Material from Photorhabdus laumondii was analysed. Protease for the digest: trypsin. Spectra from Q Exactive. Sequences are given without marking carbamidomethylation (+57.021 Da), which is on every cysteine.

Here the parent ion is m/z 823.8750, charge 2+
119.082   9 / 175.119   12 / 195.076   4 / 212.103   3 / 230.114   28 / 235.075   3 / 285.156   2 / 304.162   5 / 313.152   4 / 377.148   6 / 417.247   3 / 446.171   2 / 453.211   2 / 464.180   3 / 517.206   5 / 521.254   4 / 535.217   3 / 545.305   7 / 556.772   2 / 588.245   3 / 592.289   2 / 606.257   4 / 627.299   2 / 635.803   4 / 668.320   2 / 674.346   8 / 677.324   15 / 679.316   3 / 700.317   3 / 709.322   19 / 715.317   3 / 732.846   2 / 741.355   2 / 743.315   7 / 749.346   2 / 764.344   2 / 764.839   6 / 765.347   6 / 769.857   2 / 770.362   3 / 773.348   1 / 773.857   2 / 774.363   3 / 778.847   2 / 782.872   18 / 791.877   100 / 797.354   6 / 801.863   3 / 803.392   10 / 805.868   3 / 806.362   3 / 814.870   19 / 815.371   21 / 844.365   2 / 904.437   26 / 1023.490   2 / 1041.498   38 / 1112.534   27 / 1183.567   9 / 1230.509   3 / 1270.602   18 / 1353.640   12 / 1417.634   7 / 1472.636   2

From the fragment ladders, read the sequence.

With m/z 823.8750 and charge 2+, the precursor has a neutral mass of 1645.735 Da.

The y-ion series, read from the C-terminus, with a start of 19.018 (water plus a proton):
y1 175.119: +156.101 = R
y2 304.162: +129.043 = E
y3 417.247: +113.085 = L/I
y4 545.305: +128.058 = Q
y5 674.346: +129.041 = E
y6 803.392: +129.046 = E
y7 904.437: +101.045 = T
y8 1041.498: +137.061 = H
y9 1112.534: +71.036 = A
y10 1183.567: +71.033 = A
y11 1270.602: +87.035 = S
y12 1417.634: +147.032 = M(+15.99)
Interval from the last y ion to the full peptide (MH+): 229.11 = a gap (could be Q + T, in either order)

b series (read from the N-terminus; start 1.007, a proton):
b2 230.114: +229.107 = a gap (could be Q + T, in either order)
b3 377.148: +147.034 = M(+15.99)
b4 464.180: +87.032 = S
b5 535.217: +71.037 = A
b6 606.257: +71.040 = A
b7 743.315: +137.058 = H
b8 844.365: +101.050 = T
b ion 1230.509: +386.144 = a gap that this step does not resolve
b ion 1472.636: +242.127 = a gap (could be E + L/I, or K + N, in either order)
Gap from the last b ion to MH+ - H2O: 156.10 = R

What the steps support is <gap 229.107>M[+15.9949]SAAHTEEQLER; they leave the rest open. Each L may be isoleucine.

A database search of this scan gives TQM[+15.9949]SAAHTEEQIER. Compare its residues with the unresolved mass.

Gap 229.107 -> TQ (229.106)
Whole peptide: calculated 1645.737 Da, measured 1645.735.

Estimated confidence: confident
Ion assignments:
175.119 → y1
304.162 → y2
417.247 → y3
545.305 → y4
674.346 → y5
803.392 → y6
904.437 → y7
1041.498 → y8
521.254 → y8^2
1112.534 → y9
556.772 → y9^2
1183.567 → y10
592.289 → y10^2
1270.602 → y11
635.803 → y11^2
1417.634 → y12
709.322 → y12^2
773.348 → y13^2
230.114 → b2
377.148 → b3
464.180 → b4
535.217 → b5
606.257 → b6
743.315 → b7
844.365 → b8
1230.509 → b11
1472.636 → b13
1023.490 → y8-18
627.299 → y11-17^2
1353.640 → y12-64
677.324 → y12-64^2
700.317 → y12-18^2
741.355 → y13-64^2
764.344 → y13-18^2
764.839 → y13-17^2
212.103 → b2-18
313.152 → b3-64
446.171 → b4-18
517.206 → b5-18
588.245 → b6-18
679.316 → b7-64
715.317 → a7
791.877 → parent-64^2
814.870 → parent-18^2
815.371 → parent-17^2
235.075 → internal M[+15.9949]S
765.347 → y13-17^2+i